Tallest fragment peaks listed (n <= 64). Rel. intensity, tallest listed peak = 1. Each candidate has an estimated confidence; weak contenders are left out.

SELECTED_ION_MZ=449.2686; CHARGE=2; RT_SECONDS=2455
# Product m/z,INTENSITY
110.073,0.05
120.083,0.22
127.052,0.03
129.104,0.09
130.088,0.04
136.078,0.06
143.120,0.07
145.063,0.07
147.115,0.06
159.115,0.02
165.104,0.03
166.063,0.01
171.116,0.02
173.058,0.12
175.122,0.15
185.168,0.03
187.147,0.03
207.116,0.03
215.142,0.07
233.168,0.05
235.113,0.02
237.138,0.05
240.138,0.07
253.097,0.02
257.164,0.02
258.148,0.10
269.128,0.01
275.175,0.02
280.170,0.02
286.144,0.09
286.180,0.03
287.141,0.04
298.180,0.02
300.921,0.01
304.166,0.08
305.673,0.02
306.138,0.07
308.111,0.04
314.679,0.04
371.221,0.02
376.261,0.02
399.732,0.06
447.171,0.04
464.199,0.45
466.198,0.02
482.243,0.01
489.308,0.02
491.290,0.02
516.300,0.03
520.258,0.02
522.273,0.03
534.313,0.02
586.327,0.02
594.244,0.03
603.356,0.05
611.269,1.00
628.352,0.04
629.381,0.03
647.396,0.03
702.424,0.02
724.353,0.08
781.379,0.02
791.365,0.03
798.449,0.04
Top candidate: VGIHDTKK
Certainty: 90%
Formula: C39H68N12O12
Precursor error: +16.3 ppm
Cleavages seen: 6 of 7
Species: Brochothrix thermosphacta
Order not shown by the fragments: T6-K7
Interpreted peaks:
110.073,Imm-H
129.104,a2
130.088,y1-17
147.115,y1
305.673,y5-18(2+)
314.679,y5(2+)
371.221,y6(2+)
376.261,y3
399.732,y7(2+)
491.290,y4
522.273,b5
628.352,y5

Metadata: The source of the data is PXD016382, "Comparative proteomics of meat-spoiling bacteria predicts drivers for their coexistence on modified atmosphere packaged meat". Experimental condition: material: bacterial cells; medium: meat simulation medium; time: exponential growth phase. Enzyme: trypsin. The instrument was Q Exactive HF-X, and the fragmentation method was HCD.